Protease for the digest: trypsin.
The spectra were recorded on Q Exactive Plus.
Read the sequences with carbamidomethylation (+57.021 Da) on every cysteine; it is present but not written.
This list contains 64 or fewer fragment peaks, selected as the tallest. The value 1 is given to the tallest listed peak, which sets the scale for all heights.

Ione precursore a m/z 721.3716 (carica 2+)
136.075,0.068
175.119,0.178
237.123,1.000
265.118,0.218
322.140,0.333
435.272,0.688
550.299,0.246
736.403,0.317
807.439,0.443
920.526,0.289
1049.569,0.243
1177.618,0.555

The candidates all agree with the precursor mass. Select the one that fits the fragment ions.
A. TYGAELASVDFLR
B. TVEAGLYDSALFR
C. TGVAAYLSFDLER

A, that is, TYGAELASVDFLR. The matched b and y ions number 10 for A, 2 for B and 1 for C.

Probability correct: 0.99
Peak labels:
237.123	a2
435.272	y3
1177.618	y11
807.439	y7
322.140	b3
736.403	y6
920.526	y8
550.299	y4
1049.569	y9
265.118	b2
175.119	y1
136.075	imm(Y)